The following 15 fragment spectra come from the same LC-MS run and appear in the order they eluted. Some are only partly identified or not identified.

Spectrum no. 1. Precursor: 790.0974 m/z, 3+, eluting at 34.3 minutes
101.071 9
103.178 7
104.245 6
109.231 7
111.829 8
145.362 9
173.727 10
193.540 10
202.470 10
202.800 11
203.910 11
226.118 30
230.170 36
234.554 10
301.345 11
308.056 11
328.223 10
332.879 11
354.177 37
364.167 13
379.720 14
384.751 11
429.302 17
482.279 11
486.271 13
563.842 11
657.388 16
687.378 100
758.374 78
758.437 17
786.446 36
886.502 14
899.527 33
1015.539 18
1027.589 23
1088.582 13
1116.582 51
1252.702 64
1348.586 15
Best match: K(+229.16)ANNTQETPQQLVPSVASAR 98%
Intensity explained: 66%
Order taken from the database: K1-A2, P9-Q10, P14-R20
Assigned peaks:
y7: 687.378
y12: 1252.702
b8: 1116.582
PQQ internal: 354.177
y8: 786.446
intact tag: 230.170
y9: 899.527
PQ internal: 226.118
y10: 1027.589
b7: 1015.539
b5: 758.437
b2: 429.302
b4: 657.388
b5(2+): 379.720
b6: 886.502
b19-18(2+): 1088.582
y5-17: 486.271
immonium Q: 101.071

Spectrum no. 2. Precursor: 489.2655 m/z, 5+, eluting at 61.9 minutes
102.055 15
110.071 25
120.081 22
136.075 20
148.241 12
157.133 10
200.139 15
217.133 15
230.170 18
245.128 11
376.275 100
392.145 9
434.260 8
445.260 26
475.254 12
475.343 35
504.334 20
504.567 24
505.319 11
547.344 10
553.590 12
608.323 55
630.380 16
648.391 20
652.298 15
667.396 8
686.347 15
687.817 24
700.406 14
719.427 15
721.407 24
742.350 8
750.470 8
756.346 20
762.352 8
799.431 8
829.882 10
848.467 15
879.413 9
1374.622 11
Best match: AISHEHSPSDLEAHFVPLVK(+229.16) 90%
Intensity explained: 49%
Order taken from the database: A1-S7, P8-E12, P17-L18
Assigned peaks:
y1: 376.275
y2: 475.343
immonium H: 110.071
b13(2+): 687.817
b14(3+): 504.567
immonium F: 120.081
b14(2+): 756.346
intact tag: 230.170
immonium E: 102.055
b12(2+): 652.298
b15(3+): 553.590
b13: 1374.622
b15(2+): 829.882
a2: 157.133
b16(2+): 879.413
b7: 762.352

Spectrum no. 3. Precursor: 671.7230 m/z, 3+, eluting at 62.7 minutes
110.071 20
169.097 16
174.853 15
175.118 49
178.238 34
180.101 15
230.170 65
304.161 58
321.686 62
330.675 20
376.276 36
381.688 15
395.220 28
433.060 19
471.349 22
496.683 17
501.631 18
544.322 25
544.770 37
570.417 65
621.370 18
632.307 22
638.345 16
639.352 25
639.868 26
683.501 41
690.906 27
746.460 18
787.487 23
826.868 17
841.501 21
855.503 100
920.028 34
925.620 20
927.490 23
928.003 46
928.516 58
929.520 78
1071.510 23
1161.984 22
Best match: K(+229.16)LVILEGELERAEER 50%; (+229.16)-KLVILEGELERAEER 45%
Assigned peaks under the best match:
b13(2+): 855.503
intact tag: 230.170
b3: 570.417
y2: 304.161
y1: 175.118
b4: 683.501
y9(2+): 544.770
b14(2+): 920.028
y9-17: 1071.510
b2: 471.349
y5(2+): 330.675
b6: 925.620
b11-18(2+): 746.460

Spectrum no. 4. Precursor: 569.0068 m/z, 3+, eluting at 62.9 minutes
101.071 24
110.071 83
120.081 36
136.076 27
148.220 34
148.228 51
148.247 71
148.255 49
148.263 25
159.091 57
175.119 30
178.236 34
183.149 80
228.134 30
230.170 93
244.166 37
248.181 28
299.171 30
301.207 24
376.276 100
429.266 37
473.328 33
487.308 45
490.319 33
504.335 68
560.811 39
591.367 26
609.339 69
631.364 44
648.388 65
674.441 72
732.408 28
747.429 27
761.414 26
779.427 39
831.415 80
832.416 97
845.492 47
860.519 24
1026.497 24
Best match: K(+229.16)SADTLWGIQK(+229.16) 80%; (+229.16)-KSADTLWGIQK(+229.16) 10%
Assigned peaks under the best match:
y1: 376.276
intact tag: 230.170
y4: 674.441
y2: 504.335
immonium W: 159.091
b6: 845.492
y6(2+): 487.308
b4: 631.364
GIQ internal: 299.171
b5: 732.408
immonium Q: 101.071
y5: 860.519

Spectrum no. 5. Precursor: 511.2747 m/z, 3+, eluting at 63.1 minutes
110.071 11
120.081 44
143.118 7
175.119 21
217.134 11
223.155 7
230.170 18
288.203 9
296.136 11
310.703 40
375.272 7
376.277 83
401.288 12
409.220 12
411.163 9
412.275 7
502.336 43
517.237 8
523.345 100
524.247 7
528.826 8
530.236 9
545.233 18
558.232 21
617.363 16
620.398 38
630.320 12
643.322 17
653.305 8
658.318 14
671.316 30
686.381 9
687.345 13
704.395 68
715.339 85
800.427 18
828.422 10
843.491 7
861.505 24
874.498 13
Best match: SDRDALGISDTLIR 99%
Intensity explained: 41%
Order taken from the database: S1-A5
Assigned peaks:
b7: 715.339
y6: 704.395
y4: 502.336
y1: 175.119
a8: 800.427
b5: 545.233
y5: 617.363
b6: 658.318
a7: 687.345
y8: 874.498
y3: 401.288
a6: 630.320
b8: 828.422
y2: 288.203
y6-18: 686.381
a5: 517.237

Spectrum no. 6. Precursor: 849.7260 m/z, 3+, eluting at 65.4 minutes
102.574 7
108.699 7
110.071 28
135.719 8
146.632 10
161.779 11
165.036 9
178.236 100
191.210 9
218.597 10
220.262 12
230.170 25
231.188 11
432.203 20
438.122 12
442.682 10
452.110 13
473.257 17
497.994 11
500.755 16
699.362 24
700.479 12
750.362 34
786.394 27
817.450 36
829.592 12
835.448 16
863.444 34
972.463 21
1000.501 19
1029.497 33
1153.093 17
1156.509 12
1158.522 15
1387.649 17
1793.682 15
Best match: (+229.16)-QN(+0.98)GGYIHC(+57.02)TQEGWSPAVPC(+57.02)R 95%
Intensity explained: 50%
Order taken from the database: Q1-N2, G3-Y5, T9-Q10, P15-V17, P18-R20
Assigned peaks:
b5: 750.362
b6: 863.444
y9: 1029.497
immonium H: 110.071
y7: 786.394
intact tag: 230.170
y6: 699.362
y8: 972.463
y3: 432.203
b7: 1000.501
y12: 1387.649
b2: 473.257
b7(2+): 500.755
a6: 835.448
y10: 1158.522

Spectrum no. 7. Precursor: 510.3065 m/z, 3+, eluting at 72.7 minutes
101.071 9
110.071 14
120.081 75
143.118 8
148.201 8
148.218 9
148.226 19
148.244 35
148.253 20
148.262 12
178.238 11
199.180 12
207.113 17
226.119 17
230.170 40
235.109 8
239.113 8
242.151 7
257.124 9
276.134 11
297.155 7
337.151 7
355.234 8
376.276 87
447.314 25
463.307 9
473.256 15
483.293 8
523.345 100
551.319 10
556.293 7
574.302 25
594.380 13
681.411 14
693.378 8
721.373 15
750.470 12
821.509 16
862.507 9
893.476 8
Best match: LLQQPQAGGIFK(+229.16) 99%
Intensity explained: 55%
Order taken from the database: L1-Q3, P5-Q6
Assigned peaks:
y2: 523.345
y1: 376.276
immonium F: 120.081
intact tag: 230.170
QP internal: 226.119
y6: 821.509
a2: 199.180
y5: 750.470
immonium Q: 101.071
QQ internal: 257.124
b9: 893.476
b3: 355.234
b4: 483.293
LQ internal: 242.151
PQA internal: 297.155

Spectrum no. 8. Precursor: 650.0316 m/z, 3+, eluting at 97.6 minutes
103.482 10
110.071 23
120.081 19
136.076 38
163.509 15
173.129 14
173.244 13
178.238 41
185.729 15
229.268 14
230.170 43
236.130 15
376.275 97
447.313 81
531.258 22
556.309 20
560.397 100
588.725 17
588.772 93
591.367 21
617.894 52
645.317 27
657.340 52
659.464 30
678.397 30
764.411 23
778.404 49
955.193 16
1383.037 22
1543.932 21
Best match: WK(+229.16)DSDEADLVLAK(+229.16) 99%
Intensity explained: 48%
Order taken from the database: W1-A7
Assigned peaks:
y3: 560.397
y1: 376.275
b8(2+): 588.772
y2: 447.313
intact tag: 230.170
y4: 659.464
b9(2+): 645.317
b7(2+): 531.258

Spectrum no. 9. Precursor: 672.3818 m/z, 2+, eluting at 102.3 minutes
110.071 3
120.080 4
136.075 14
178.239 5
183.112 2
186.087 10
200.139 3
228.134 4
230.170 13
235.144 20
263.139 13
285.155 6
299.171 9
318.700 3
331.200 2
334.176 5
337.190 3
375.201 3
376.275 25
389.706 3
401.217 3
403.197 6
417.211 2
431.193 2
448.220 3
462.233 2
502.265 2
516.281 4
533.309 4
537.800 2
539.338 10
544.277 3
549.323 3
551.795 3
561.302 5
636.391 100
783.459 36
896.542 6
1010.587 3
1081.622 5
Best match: YVANLFPYK(+229.16) 99%
Intensity explained: 86%
Order taken from the database: Y1-V2
Assigned peaks:
y3: 636.391
y4: 783.459
y1: 376.275
a2: 235.144
immonium Y: 136.075
intact tag: 230.170
b2: 263.139
AN internal: 186.087
y2: 539.338
ANL internal: 299.171
y5: 896.542
VAN internal: 285.155
b5: 561.302
y7: 1081.622
b3: 334.176
immonium F: 120.080
a5: 533.309
NL internal: 228.134
y6: 1010.587
NL-28 internal: 200.139
b4: 448.220
NLF internal: 375.201
b5-17: 544.277
b4-17: 431.193

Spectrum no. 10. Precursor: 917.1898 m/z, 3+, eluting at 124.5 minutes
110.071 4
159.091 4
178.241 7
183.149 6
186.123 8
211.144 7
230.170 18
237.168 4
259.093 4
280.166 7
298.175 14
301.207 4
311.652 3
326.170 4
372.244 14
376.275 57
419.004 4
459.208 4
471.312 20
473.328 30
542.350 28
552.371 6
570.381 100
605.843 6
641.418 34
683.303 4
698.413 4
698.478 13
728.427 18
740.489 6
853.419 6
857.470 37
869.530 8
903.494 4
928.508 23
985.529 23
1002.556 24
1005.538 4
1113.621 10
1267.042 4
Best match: AAVAWEAGK(+229.16)PLSIEEVEVAPPK(+229.16) 90%
Intensity explained: 56%
Order taken from the database: A1-K9, L11-V16
Assigned peaks:
y3: 570.381
y1: 376.275
y4: 641.418
y2: 473.328
intact tag: 230.170
PLS internal: 298.175
b9: 1113.621
y6: 869.530
PLS-18 internal: 280.166
PL internal: 211.144
y3-18: 552.371
PL-28 internal: 183.149
b10(2+): 605.843
y5: 740.489
EE internal: 259.093
b17(2+): 1005.538
y2(2+): 237.168
immonium W: 159.091
SIEE internal: 459.208

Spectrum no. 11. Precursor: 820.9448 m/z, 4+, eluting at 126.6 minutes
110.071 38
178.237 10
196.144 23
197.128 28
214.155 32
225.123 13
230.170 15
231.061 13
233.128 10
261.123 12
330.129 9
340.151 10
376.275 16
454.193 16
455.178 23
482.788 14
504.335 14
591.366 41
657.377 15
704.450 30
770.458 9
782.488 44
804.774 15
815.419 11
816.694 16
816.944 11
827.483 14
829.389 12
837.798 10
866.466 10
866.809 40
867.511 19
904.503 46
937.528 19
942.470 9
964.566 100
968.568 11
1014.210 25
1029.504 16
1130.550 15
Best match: QIDDVLSVASVRPAVLQVEC(+57.02)HPYLSQK(+229.16) 90%
Intensity explained: 58%
Order taken from the database: Q1-L6, S7-H21
Assigned peaks:
y6: 964.566
y3: 591.366
immonium H: 110.071
a2: 214.155
y4: 704.450
b4-17: 455.178
b18-17(2+): 937.528
y5: 867.511
parent-17(4+): 816.694
y1: 376.275
b4-18: 454.193
intact tag: 230.170
y6(2+): 482.788
y2: 504.335
b2-17: 225.123
DD internal: 231.061
PY internal: 261.123
parent-17(4+) iso1: 816.944
y21(3+): 866.466
b3-17: 340.151
PY-28 internal: 233.128
DDV internal: 330.129

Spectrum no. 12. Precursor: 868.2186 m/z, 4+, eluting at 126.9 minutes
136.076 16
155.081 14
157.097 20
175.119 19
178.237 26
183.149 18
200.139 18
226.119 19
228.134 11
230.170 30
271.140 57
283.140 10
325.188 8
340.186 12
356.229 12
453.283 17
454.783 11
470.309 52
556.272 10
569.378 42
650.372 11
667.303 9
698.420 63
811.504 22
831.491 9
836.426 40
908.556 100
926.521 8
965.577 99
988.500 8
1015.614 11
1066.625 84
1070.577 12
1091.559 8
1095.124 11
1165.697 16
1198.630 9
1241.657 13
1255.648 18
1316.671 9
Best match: GVNIGGAGSYIYEK(+229.16)PSAEGPQVTGPIEVPVVR 90%
Intensity explained: 79%
Order taken from the database: G1-V2, I4-E13, K14-Q21, P29-V31
Assigned peaks:
y8: 908.556
y9: 965.577
y10: 1066.625
y6: 698.420
b3: 271.140
y4: 470.309
y5: 569.378
intact tag: 230.170
y7: 811.504
b2: 157.097
y1: 175.119
PQ internal: 226.119
NI-28 internal: 200.139
y4-17: 453.283
immonium Y: 136.076
y11: 1165.697
GP internal: 155.081
y3-17: 356.229
PIE internal: 340.186
YEK(+229.16) internal: 650.372
NI internal: 228.134
y8(2+): 454.783
y19(2+): 1095.124
GPQ internal: 283.140
PQV internal: 325.188

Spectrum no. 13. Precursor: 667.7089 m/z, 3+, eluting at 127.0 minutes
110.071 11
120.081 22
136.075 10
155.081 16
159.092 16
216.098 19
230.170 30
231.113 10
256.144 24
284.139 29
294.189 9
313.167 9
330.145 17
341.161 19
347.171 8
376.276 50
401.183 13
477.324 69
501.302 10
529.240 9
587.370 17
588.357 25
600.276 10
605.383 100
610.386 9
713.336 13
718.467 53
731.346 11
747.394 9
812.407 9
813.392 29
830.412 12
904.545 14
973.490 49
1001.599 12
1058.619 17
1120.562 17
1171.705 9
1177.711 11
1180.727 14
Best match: QFAAQANVIGPWIQTK(+229.16) 99%
Intensity explained: 80%
Order taken from the database: Q1-A3, A4-N7
Assigned peaks:
y3: 605.383
y2: 477.324
y4: 718.467
y1: 376.276
intact tag: 230.170
PW internal: 284.139
b8-17: 813.392
y3-17: 588.357
PW-28 internal: 256.144
immonium F: 120.081
GPW internal: 341.161
y7: 1058.619
y3-18: 587.370
b3-17: 330.145
GP internal: 155.081
immonium W: 159.092
y5: 904.545
b7-18: 713.336
b4-17: 401.183
b8: 830.412
y6: 1001.599
b7: 731.346
y6(2+): 501.302
b6-17: 600.276
y3-18(2+): 294.189
b5-17: 529.240
b8-18: 812.407
y8: 1171.705
b3: 347.171

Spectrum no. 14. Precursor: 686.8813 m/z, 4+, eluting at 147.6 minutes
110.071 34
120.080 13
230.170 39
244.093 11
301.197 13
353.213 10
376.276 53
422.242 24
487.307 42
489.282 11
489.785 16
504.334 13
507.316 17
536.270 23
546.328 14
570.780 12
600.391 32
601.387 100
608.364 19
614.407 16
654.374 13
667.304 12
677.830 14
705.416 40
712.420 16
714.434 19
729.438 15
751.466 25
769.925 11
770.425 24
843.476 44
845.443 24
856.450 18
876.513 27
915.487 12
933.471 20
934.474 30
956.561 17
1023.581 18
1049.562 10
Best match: K(+229.16)ELNELVSAIEEHFFQPQK(+229.16) 98%
Intensity explained: 60%
Order taken from the database: K1-E2, S8-H13
Assigned peaks:
y3: 601.387
y1: 376.276
b5: 843.476
b2: 487.307
intact tag: 230.170
immonium H: 110.071
b3: 600.391
y5: 876.513
b5(2+): 422.242
y12(2+): 845.443
b4: 714.434
y6: 1023.581
b6: 956.561
y4-17: 712.420
y4: 729.438
immonium F: 120.080
y3(2+): 301.197
y2: 504.334
NE internal: 244.093

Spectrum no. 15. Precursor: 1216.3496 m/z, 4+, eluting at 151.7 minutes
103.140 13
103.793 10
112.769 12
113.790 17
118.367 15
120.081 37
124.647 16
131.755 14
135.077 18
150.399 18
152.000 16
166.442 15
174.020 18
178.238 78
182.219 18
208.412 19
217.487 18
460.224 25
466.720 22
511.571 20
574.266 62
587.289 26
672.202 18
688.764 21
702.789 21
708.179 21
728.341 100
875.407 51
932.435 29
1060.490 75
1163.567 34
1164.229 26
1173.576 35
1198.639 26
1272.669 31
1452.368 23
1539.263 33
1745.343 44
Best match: (+229.16)-DDNPGFGQLVTPEADAMC(+57.02)TAFHENEQRFLGK(+229.16)YLYEIAR via the M+1 peak 35%; (+229.16)-DDNPGFGQLVTPEADAMC(+57.02)TAFHEN(+0.98)EQRFLGK(+229.16)YLYEIAR 20%; (+229.16)-DDNPGFGQLVTPEADAMC(+57.02)TAFHENEQ(+0.98)RFLGK(+229.16)YLYEIAR 5%; something unlisted 40%
Assigned peaks under the best match:
b5: 728.341
b8: 1060.490
b3: 574.266
b6: 875.407
immonium F: 120.081
b9: 1173.576
y27(3+): 1163.567
b7: 932.435
b2: 460.224

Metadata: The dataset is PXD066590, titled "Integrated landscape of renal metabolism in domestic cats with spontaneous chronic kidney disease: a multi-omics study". Species of origin: Felis catus. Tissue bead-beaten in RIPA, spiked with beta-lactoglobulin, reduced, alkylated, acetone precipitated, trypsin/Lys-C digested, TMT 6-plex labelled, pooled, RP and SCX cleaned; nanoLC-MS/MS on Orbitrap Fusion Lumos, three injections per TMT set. Digested with trypsin. Measured on Orbitrap Fusion Lumos.